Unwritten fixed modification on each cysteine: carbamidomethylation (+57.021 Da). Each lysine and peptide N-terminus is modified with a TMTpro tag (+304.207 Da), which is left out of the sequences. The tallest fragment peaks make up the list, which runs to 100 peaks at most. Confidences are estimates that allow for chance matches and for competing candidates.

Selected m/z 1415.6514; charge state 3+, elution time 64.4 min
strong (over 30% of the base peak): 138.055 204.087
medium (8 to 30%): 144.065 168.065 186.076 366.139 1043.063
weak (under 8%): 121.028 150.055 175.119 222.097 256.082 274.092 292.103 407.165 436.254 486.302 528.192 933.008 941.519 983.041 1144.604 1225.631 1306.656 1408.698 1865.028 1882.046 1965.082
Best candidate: MIEN[Glycan:HexNAc7Hex4NeuAc1]GSLSFLPTLR as its M+2 isotope, strong, 90%
Matched intensity: 93% | Protein: Biglycan (BGN, P21810) | Residues: 267-280 | Protein's organism: Homo sapiens | Measured neutral mass: 4243.932 Da (M+2 peak) | Residues the ladder does not order: I2-L10, P11-L13
Peak annotations: 138.055 ox HexNAc fragment | 144.065 ox HexNAc fragment | 168.065 ox HexNAc-2H2O | 175.119 y1 | 186.076 ox HexNAc-H2O | 204.087 ox HexNAc | 274.092 ox NeuAc-H2O | 292.103 ox NeuAc | 366.139 ox HexHexNAc | 436.254 b1 | 486.302 y4 | 528.192 ox Hex2HexNAc | 941.519 Y0 2+ | 1043.063 Y1 2+ | 1144.604 Y2 2+ | 1225.631 Y3 2+ | 1306.656 Y4 2+ | 1882.046 Y0

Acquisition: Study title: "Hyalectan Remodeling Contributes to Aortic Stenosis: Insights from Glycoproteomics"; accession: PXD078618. The material is from Homo sapiens. Recorded for this sample: material: aortic valve leaflet; extract: guanidine HCl extract, glycopeptide enriched (HILIC-Z); multiplexed groups: control valve, noncalcified and calcified regions of diseased valve, pooled reference. Peptides were generated by digestion with trypsin. The instrument was Orbitrap Ascend, and the fragmentation method was HCD.